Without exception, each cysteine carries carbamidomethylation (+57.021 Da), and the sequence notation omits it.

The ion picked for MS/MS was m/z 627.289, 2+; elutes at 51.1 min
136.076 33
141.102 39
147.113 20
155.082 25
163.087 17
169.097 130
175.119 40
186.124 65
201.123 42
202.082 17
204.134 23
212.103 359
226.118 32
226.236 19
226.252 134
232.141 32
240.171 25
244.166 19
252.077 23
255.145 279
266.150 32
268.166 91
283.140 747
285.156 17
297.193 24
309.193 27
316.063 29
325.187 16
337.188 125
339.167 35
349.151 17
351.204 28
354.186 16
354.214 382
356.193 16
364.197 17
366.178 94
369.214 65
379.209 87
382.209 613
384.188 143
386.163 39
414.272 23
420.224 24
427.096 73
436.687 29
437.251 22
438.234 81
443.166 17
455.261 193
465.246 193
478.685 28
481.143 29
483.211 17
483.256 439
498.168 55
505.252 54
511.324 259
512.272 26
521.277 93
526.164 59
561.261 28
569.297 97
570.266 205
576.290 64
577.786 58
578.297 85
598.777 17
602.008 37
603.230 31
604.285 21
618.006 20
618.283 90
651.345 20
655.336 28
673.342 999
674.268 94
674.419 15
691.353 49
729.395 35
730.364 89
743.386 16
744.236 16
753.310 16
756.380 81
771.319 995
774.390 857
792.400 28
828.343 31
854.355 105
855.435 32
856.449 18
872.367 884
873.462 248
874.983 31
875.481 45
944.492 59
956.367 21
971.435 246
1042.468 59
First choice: GGPAVTPAGS(+79.97)FGR [99%]
Modified residues: phosphorylation on S10 | Theoretical neutral mass: 1252.5602 Da | Share of listed intensity explained: 79%
Peak labels: y1 175.119 | y2 232.141 | y3 379.209 | y5 603.230 | y6 674.268 | y7 771.319 | y7(2+) 386.163 | y8 872.367 | y8(2+) 436.687 | y9 971.435 | y10 1042.468 | y11(2+) 570.266 | y12(2+) 598.777 | b3 212.103 | b4 283.140 | b5 382.209 | b6 483.256 | b8 651.345 | y5-H3PO4 505.252 | y6-H3PO4 576.290 | y7-H3PO4 673.342 | y7-H2O 753.310 | y8-H3PO4 774.390 | y8-H2O 854.355 | y9-H3PO4 873.462 | y10-H3PO4 944.492 | y11-H3PO4(2+) 521.277 | y11-H2O(2+) 561.261 | b5-H2O 364.197 | b6-H2O 465.246 | a4 255.145 | a5 354.214 | a6 455.261 | prec-H3PO4(2+) 578.297 | prec-H2O(2+) 618.283 | internal-PA-CO 141.102 | internal-GP 155.082 | internal-PA 169.097 | internal-VT 201.123 | internal-GPA 226.118 | internal-PAV 268.166 | internal-GPAV 325.187 | internal-PAVT 369.214

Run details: Taxon: Arabidopsis thaliana. The protein sample was treated with trypsin for digestion. Spectra were acquired by HCD fragmentation; the instrument was Q Exactive.